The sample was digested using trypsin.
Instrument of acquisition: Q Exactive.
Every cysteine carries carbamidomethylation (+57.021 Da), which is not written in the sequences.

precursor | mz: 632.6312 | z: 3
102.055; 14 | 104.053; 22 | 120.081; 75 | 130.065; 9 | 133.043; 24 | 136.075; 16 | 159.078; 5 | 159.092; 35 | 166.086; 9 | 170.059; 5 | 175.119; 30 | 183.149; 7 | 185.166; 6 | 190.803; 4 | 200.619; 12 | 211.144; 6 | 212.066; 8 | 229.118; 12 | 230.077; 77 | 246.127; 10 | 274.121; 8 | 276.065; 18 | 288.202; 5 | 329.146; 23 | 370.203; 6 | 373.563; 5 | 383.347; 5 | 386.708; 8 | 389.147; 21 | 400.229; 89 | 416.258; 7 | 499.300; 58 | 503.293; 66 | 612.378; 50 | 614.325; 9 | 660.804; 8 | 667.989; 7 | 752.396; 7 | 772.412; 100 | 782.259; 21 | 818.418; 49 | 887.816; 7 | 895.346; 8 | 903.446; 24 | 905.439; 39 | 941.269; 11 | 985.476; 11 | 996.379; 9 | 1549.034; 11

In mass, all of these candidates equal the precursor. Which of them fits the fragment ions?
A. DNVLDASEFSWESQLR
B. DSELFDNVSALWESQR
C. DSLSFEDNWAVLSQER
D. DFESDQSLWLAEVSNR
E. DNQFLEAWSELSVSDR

DNVLDASEFSWESQLR, choice A. Matches among the b and y ions: 8 for A, 2 for B, 1 for C, 1 for D and 2 for E.

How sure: secure
Peaks accounted for:
Imm-E 102.055
Imm-F 120.081
Imm-W 159.092
y1 175.119
b2-H2O 212.066
b2 230.077
y2 288.202
b3 329.146
y3 416.258
y4 503.293
y5-H2O 614.325
y6 818.418
y7 905.439